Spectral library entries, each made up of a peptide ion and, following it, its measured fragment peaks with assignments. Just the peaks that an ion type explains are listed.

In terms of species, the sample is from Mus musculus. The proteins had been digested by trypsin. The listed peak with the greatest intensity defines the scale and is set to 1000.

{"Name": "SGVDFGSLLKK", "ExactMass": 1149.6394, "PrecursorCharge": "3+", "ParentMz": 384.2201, "mz_values": [907.525, 792.497, 645.429, 627.414, 588.409, 532.310, 503.801, 501.374, 454.265, 445.262, 396.752, 388.293, 387.747, 371.228, 359.157, 275.208, 272.124, 263.103, 258.145, 257.197, 244.129, 242.186, 240.134, 235.108, 215.103, 205.097, 201.123, 187.108, 173.129, 157.097, 147.113, 145.061, 130.087, 129.102, 120.081, 117.066], "intensity_values": [301, 228, 590, 51, 112, 43, 55, 77, 176, 47, 201, 166, 46, 60, 77, 192, 111, 96, 92, 47, 57, 134, 77, 612, 102, 50, 129, 87, 181, 179, 323, 280, 161, 1000, 603, 265], "annotation": ["y8", "y7", "y6", "y6-H2O", "y5", "y10(2+)", "y9(2+)", "y4", "y8(2+)", "y8-H2O(2+)", "y7(2+)", "y3", "y7-H2O(2+)", "internal GSLL", "b4", "y2", "internal GVD", "internal DF", "internal GSL", "y2-H2O", "b3", "internal LK", "internal GSL-H2O", "internal DF-CO", "internal VD", "internal FG", "internal SL", "internal VD-CO", "internal SL-CO", "internal GV", "y1", "b2", "y1-NH3", "y1-H2O", "imm. F", "a2"]}
Chance of being right: 99%

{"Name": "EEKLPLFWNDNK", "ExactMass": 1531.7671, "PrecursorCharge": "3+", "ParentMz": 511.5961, "mz_values": [823.372, 692.397, 676.304, 500.271, 490.224, 482.260, 473.199, 448.198, 376.183, 261.156, 159.091, 147.113, 130.086, 129.102, 120.081], "intensity_values": [122, 119, 202, 46, 158, 180, 43, 54, 61, 141, 298, 242, 128, 496, 1000], "annotation": ["y6", "b6-H2O", "y5", "b4", "y4", "b4-H2O", "y4-NH3", "internal FWN", "y3", "y2", "imm. W", "y1", "y1-NH3", "y1-H2O", "imm. F"]}
Chance of being right: 99%

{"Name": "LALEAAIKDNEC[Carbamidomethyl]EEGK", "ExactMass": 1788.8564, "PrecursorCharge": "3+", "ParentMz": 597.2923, "mz_values": [1221.536, 1108.455, 980.367, 838.889, 803.377, 746.834, 737.822, 682.320, 646.793, 611.281, 554.733, 385.208, 315.166, 314.172, 298.208, 272.124, 204.134, 186.124, 185.129, 157.134, 147.113, 130.086, 129.102], "intensity_values": [194, 605, 597, 447, 633, 553, 176, 740, 284, 186, 452, 267, 218, 198, 119, 254, 337, 223, 892, 1000, 476, 241, 792], "annotation": ["y10", "y9", "y8", "y15(2+)", "y14(2+)", "y13(2+)", "y13-H2O(2+)", "y12(2+)", "y11(2+)", "y10(2+)", "y9(2+)", "internal ALEA", "y3-H2O", "internal ALE", "b3", "internal EAA", "y2", "y2-H2O", "b2", "a2", "y1", "y1-NH3", "y1-H2O"]}
Chance of being right: 99%